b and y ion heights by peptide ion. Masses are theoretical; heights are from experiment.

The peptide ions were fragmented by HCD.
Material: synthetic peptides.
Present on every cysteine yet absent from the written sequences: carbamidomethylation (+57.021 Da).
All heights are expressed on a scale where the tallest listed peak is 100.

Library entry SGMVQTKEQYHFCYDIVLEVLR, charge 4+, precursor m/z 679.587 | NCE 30
[
175.119:10.6 <y1+>
276.101:11.7 <b3+>
288.203:3.5 <y2+>
315.203:6.8 <y5++>
375.170:6.2 <b4+>
387.271:22.7 <y3+>
503.228:2.0 <b5+>
516.314:46.4 <y4+>
625.599:2.4 <b15+++>
629.398:86.2 <y5+>
645.301:2.6 <b11++>
728.466:24.0 <y6+>
798.850:9.3 <b13++>
880.382:6.1 <b14++>
937.895:100.0 <b15++>
994.438:29.8 <b16++>
1043.972:11.8 <b17++>
1152.535:2.4 <b10+>
]

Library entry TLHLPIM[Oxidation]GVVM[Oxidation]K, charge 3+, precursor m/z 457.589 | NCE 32
[
147.113:15.9 <y1+>
215.139:13.1 <b2+>
233.145:3.4 <b4++>
246.646:1.6 <y4++>
275.157:1.7 <y5++>
281.671:28.1 <b5++>
294.148:57.8 <y2+>
338.213:4.5 <b6++>
348.675:8.9 <y6++>
352.198:91.2 <b3+>
393.217:66.0 <y3+>
411.731:2.4 <b7++>
440.241:3.6 <b8++>
453.743:6.1 <y8++>
465.282:100.0 <b4+>
492.285:9.0 <y4+>
549.307:82.8 <y5+>
562.335:51.1 <b5+>
578.815:1.1 <y10++>
675.419:58.4 <b6+>
696.342:37.1 <y6+>
809.426:1.4 <y7+>
822.454:3.0 <b7+>
879.476:8.2 <b8+>
906.479:4.3 <y8+>
978.544:1.9 <b9+>
]

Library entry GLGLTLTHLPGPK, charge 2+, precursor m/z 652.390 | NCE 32
[
147.113:2.0 <y1+>
171.113:19.8 <b2+>
228.134:46.3 <b3+>
244.166:10.1 <y2+>
301.187:9.0 <y3+>
324.695:1.4 <y6++>
341.218:4.7 <b4+>
375.219:6.2 <y7++>
398.240:100.0 <y4+>
431.761:5.9 <y8++>
442.266:7.6 <b5+>
482.285:22.7 <y9++>
511.324:20.6 <y5+>
538.827:10.0 <y10++>
555.350:1.9 <b6+>
567.338:29.3 <y11++>
623.880:5.5 <y12++>
648.383:22.6 <y6+>
749.430:45.7 <y7+>
793.457:6.1 <b8+>
862.515:38.6 <y8+>
906.541:11.1 <b9+>
963.562:69.3 <y9+>
1060.615:2.9 <b11+>
1076.646:4.9 <y10+>
1133.668:21.9 <y11+>
]

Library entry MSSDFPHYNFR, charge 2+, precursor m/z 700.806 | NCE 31
[
175.119:5.7 <y1+>
219.080:12.4 <b2+>
306.112:1.3 <b3+>
322.187:4.1 <y2+>
368.680:19.7 <y5++>
417.206:29.7 <y6++>
421.139:16.5 <b4+>
436.230:10.6 <y3+>
490.741:8.9 <y7++>
540.216:6.5 <b9++>
548.254:2.9 <y8++>
568.207:2.5 <b5+>
591.770:10.3 <y9++>
599.294:23.4 <y4+>
635.286:13.9 <y10++>
736.353:19.9 <y5+>
802.319:2.1 <b7+>
833.405:100.0 <y6+>
965.382:1.1 <b8+>
980.474:18.7 <y7+>
1079.425:0.8 <b9+>
1095.501:7.0 <y8+>
1182.533:11.6 <y9+>
1226.494:0.7 <b10+>
1269.565:10.3 <y10+>
]

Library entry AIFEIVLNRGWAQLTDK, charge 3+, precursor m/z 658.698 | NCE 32
[
147.113:11.8 <y1+>
185.128:36.8 <b2+>
262.140:14.5 <y2+>
332.197:11.2 <b3+>
363.187:18.3 <y3+>
461.239:12.4 <b4+>
476.271:10.2 <y4+>
537.788:1.7 <y9++>
557.324:0.3 <b10++>
574.324:3.3 <b5+>
594.810:12.6 <y10++>
604.330:5.9 <y5+>
650.364:0.4 <b11++>
651.352:31.1 <y11++>
673.392:1.2 <b6+>
675.367:8.8 <y6+>
700.886:63.5 <y12++>
749.912:1.4 <b13++>
757.428:73.7 <y13++>
821.949:48.0 <y14++>
861.446:2.3 <y7+>
895.483:100.0 <y15++>
918.468:4.3 <y8+>
952.025:0.9 <y16++>
1074.569:0.9 <y9+>
1188.612:2.8 <y10+>
1301.696:2.2 <y11+>
1400.765:1.8 <y12+>
1498.817:0.4 <b13+>
]

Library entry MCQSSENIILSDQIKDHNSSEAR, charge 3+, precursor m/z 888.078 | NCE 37
[
175.119:17.6 <y1+>
188.103:3.4 <y3++>
246.156:37.8 <y2+>
292.078:53.9 <b2+>
375.199:4.4 <y3+>
400.686:2.9 <y7++>
420.137:10.3 <b3+>
458.199:1.9 <y8++>
462.231:9.1 <y4+>
507.169:3.1 <b4+>
522.247:9.0 <y9++>
549.263:16.0 <y5+>
578.789:3.4 <y10++>
642.818:4.9 <y11++>
663.306:20.5 <y6+>
700.332:5.5 <y12++>
743.848:14.5 <y13++>
800.365:100.0 <y7+>
837.287:1.0 <b7+>
856.932:12.6 <y15++>
913.474:3.3 <y16++>
915.391:31.7 <y8+>
950.371:1.2 <b8+>
970.495:1.9 <y17++>
1043.486:30.9 <y9+>
1078.533:1.8 <y19++>
1122.049:2.3 <y20++>
1156.571:11.4 <y10+>
1284.629:10.8 <y11+>
1399.656:7.3 <y12+>
1486.688:23.7 <y13+>
1599.772:18.4 <y14+>
1712.856:7.6 <y15+>
]

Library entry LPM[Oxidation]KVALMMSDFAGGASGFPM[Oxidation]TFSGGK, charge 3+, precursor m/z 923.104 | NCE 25
[
147.113:8.5 <y1+>
204.134:4.2 <y2+>
211.144:3.3 <b2+>
261.156:14.7 <y3+>
348.188:26.0 <y4+>
420.700:38.8 <y8++>
486.274:3.4 <b4+>
494.234:3.9 <y9++>
495.256:10.3 <y5+>
516.276:3.0 <b9++>
559.792:2.9 <b10++>
566.261:9.6 <y11++>
585.343:7.0 <b5+>
596.304:13.5 <y6+>
617.306:34.1 <b11++>
630.290:3.5 <y13++>
656.380:17.4 <b6+>
658.801:7.5 <y14++>
690.840:9.4 <b12++>
694.319:9.8 <y15++>
726.358:7.5 <b13++>
743.339:5.2 <y7+>
754.869:5.6 <b14++>
769.464:10.3 <b7+>
783.380:10.0 <b15++>
818.898:9.3 <b16++>
840.392:100.0 <y8+>
862.414:6.4 <b17++>
900.505:10.0 <b8+>
964.459:4.9 <b19++>
987.460:17.7 <y9+>
1031.545:7.0 <b9+>
1044.482:42.3 <y10+>
1131.514:47.5 <y11+>
1202.551:11.4 <y12+>
1259.573:15.5 <y13+>
1316.594:43.6 <y14+>
1387.631:14.3 <y15+>
]

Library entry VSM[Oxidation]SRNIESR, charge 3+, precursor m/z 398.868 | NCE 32
[
175.119:34.8 <y1+>
262.151:26.9 <y2+>
391.194:13.8 <y3+>
431.230:18.8 <y7++>
504.748:23.1 <y8++>
548.264:100.0 <y9++>
618.321:9.3 <y5+>
]

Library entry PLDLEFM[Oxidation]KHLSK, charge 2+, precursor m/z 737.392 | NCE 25
[
147.113:55.4 <y1+>
234.145:51.9 <y2+>
326.171:100.0 <b3+>
347.229:34.0 <y3+>
484.288:56.2 <y4+>
568.298:42.1 <b5+>
620.823:62.1 <b10++>
632.324:59.4 <y10++>
664.339:59.0 <b11++>
688.866:40.8 <y11++>
715.366:49.1 <b6+>
906.487:41.7 <y7+>
1035.529:36.4 <y8+>
1148.613:37.7 <y9+>
1240.639:35.4 <b10+>
1263.640:26.6 <y10+>
1376.724:28.9 <y11+>
]